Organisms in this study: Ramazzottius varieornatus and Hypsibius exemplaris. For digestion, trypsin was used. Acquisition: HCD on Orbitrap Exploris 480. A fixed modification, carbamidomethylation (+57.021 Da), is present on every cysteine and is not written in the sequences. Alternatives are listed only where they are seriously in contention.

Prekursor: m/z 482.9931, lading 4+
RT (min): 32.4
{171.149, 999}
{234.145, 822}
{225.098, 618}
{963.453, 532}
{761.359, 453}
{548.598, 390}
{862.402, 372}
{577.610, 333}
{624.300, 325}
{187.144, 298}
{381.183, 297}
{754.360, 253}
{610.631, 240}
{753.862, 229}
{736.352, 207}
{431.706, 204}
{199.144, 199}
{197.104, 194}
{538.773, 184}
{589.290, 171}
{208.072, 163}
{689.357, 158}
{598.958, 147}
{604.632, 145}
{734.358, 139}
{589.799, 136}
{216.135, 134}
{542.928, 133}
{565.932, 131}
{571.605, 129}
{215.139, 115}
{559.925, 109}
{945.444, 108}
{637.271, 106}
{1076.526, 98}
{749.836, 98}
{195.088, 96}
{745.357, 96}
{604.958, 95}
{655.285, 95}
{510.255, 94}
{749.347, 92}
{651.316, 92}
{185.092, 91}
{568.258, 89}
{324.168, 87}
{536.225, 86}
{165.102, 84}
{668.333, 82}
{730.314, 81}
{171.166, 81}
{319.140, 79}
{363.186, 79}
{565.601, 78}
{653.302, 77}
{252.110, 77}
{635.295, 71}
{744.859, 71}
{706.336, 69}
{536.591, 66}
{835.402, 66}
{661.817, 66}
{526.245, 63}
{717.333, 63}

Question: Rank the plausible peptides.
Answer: VVSHGNGTTLTTHNFESK (confidence 99%)

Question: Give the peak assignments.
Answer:
* 171.149 = a(2)+
* 187.144 = int. TL-CO
* 195.088 = int. HG
* 197.104 = int. SH-CO
* 199.144 = b(2)+
* 215.139 = int. TL
* 216.135 = y(2)-H2O+
* 225.098 = int. SH
* 234.145 = y(2)+
* 252.110 = int. HN
* 324.168 = int. VSH
* 363.186 = y(3)+
* 381.183 = y(6)++
* 431.706 = y(7)++
* 510.255 = y(4)+
* 538.773 = y(9)++
* 548.598 = y(15)+++
* 577.610 = y(16)+++
* 589.290 = y(10)++
* 610.631 = y(17)+++
* 624.300 = y(5)+
* 651.316 = b(7)+
* 668.333 = y(12)++
* 734.358 = b(8)-H2O+
* 744.859 = y(14)-H2O++
* 745.357 = y(14)-NH3++
* 753.862 = y(14)++
* 754.360 = y(14)++ isotope
* 761.359 = y(6)+
* 835.402 = b(9)-H2O+
* 862.402 = y(7)+
* 945.444 = y(8)-H2O+
* 963.453 = y(8)+
* 1076.526 = y(9)+

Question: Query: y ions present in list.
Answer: y2, y3, y4, y5, y6, y7, y8, y9, y10, y12, y14, y15, y16 and y17.

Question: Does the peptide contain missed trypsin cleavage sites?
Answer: Zero.